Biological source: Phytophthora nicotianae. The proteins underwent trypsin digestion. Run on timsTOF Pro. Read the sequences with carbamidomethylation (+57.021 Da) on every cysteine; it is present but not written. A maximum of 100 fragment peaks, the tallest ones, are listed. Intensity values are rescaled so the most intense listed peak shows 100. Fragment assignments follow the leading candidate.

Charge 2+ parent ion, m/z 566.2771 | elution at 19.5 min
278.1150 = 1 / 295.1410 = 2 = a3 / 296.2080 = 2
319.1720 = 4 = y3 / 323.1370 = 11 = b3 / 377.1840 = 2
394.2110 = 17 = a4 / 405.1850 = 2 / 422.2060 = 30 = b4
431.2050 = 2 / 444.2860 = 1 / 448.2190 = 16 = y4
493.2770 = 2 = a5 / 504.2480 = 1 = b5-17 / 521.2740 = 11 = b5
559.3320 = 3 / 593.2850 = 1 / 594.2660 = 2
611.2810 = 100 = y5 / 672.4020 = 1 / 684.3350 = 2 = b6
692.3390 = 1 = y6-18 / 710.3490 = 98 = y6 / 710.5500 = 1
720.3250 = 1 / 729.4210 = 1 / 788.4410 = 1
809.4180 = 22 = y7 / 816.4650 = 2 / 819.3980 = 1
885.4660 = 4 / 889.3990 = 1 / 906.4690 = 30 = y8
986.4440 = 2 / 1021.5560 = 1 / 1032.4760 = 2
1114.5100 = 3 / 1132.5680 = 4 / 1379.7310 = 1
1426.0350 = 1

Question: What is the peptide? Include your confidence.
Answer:
1. [Gln->pyro-Glu]-QNPVVYEGSR (confidence 99%)

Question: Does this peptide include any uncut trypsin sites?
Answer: It has none.

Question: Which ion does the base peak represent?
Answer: Ion y5 is the peak at m/z 611.2810: the last 5 residues (YEGSR), charge 1+.

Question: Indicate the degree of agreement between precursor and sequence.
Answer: The m/z should be 566.2751 in theory, so the error is +3.5 ppm.

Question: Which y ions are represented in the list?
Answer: y3, y4, y5, y6, y7 and y8.